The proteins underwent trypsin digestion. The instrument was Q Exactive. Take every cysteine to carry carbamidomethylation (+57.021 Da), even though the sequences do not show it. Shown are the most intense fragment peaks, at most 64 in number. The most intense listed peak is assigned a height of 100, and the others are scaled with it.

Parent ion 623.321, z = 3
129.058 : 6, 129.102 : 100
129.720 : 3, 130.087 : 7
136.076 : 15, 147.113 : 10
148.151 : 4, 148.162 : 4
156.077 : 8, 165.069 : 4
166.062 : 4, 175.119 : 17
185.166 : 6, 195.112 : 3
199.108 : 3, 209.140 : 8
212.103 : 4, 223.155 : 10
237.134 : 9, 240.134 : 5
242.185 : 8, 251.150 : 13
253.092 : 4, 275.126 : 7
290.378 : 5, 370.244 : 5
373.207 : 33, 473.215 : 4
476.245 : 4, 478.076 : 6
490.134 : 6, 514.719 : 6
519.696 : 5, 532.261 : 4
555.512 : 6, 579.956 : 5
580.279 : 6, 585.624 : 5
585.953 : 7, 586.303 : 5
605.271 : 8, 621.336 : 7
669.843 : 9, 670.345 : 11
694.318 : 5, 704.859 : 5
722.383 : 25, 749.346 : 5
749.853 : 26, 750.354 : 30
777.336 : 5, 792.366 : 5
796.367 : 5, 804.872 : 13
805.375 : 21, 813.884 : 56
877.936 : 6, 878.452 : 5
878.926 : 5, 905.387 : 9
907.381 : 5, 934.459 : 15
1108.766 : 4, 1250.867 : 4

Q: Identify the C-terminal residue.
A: That is arginine (R).

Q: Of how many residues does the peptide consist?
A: Number of residues: 15.

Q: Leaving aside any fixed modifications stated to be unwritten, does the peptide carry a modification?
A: No reportable modification.

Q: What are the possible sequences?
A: LKQCFTRPDTPSYVR
P(correct): 0.99

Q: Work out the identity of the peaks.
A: 136.08 is immonium Y, 175.12 is y1, 242.19 is b2, 370.24 is b3, 585.62 is y14^3+, 585.95 is y14^3+ 13C, 621.34 is y5, 669.84 is y11^2+, 670.35 is y11^2+ 13C, 722.38 is y6, 749.85 is y12^2+, 750.35 is y12^2+ 13C, 804.87 is y13-H2O^2+, 805.38 is y13-NH3^2+, 813.88 is y13^2+, 877.94 is y14^2+, 934.46 is y8